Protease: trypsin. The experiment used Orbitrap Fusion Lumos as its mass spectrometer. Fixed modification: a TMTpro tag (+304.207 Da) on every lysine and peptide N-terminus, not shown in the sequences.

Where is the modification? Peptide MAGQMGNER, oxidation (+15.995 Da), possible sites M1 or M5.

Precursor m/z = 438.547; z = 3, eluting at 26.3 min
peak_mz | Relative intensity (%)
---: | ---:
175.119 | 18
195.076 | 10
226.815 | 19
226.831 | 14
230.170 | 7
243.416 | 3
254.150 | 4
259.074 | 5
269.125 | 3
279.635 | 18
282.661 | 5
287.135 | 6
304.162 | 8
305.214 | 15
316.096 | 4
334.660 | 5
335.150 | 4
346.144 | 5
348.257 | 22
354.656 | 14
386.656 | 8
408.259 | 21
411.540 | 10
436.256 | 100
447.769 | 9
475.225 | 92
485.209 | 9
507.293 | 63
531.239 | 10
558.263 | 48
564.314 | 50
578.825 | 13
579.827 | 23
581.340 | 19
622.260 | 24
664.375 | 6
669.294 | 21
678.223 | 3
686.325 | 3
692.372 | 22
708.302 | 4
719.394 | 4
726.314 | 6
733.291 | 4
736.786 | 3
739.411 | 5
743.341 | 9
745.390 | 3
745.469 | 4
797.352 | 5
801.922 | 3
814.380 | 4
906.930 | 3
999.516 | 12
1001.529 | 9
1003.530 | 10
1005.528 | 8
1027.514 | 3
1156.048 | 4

Site: M5. Peptide: MAGQM(+15.99)GNER. A modification at M5 accounts for b1 at 436.256, b2 at 507.293 and b3 at 564.314, whereas one at M1 does not.

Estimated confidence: almost certain
Ions assigned: 175.119 y1, 304.162 y2, 475.225 y4, 622.260 y5, 436.256 b1, 507.293 b2, 564.314 b3, 692.372 b4, 287.135 y2-NH3, 558.263 y5-CH4SO, 686.325 y6-CH4SO, 733.291 y6-NH3, 743.341 y7-CH4SO, 814.380 y8-CH4SO, 408.259 a1, 664.375 a4, 305.214 intact tag